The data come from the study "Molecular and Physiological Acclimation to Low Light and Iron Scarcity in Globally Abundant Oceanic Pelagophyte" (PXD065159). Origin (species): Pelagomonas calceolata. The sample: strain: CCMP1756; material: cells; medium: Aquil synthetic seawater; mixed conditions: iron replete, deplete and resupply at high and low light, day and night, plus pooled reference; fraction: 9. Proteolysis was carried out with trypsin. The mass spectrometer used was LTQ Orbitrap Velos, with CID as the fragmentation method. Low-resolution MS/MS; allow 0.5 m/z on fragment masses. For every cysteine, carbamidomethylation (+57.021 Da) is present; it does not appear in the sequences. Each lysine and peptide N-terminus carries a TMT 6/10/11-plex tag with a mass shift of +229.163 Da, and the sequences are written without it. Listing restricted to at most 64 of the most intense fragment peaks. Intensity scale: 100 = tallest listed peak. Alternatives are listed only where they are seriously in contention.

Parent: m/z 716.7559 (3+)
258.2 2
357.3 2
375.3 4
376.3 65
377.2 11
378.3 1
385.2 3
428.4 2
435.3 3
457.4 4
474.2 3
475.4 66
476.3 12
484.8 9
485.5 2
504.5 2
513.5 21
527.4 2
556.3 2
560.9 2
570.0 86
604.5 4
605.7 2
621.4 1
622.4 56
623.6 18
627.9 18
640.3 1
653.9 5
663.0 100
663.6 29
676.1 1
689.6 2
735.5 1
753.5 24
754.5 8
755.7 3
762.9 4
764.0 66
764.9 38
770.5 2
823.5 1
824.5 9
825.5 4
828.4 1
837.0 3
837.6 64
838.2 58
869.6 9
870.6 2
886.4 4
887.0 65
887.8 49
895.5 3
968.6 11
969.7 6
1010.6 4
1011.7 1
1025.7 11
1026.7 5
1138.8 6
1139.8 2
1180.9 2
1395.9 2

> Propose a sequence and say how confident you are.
{"AILENVVGIDAAMFVK": "99%"}

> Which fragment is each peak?
376.3 (y1); 377.2 (y1 isotope); 457.4 (y2-H2O); 475.4 (y2); 476.3 (y2 isotope); 484.8 (b7++); 513.5 (b8++); 527.4 (b3); 570.0 (b9++); 604.5 (y3-H2O); 605.7 (y3-H2O isotope); 622.4 (y3); 623.6 (y3 isotope); 627.9 (b10++); 653.9 (b11-H2O++); 663.0 (b11++); 689.6 (b12-H2O++); 753.5 (y4); 754.5 (y4 isotope); 764.0 (b13++); 770.5 (b5); 824.5 (y5); 825.5 (y5 isotope); 837.6 (b14++); 869.6 (b6); 870.6 (b6 isotope); 887.0 (b15++); 895.5 (y6); 968.6 (b7); 969.7 (b7 isotope); 1010.6 (y7); 1011.7 (y7 isotope); 1025.7 (b8); 1026.7 (b8 isotope); 1138.8 (b9); 1139.8 (b9 isotope); 1395.9 (b12)

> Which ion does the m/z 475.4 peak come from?
For m/z 475.4, the assignment is y2: the last 2 residues (VK), charge 1+.

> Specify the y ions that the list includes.
y1, y2, y3, y4, y5, y6 and y7.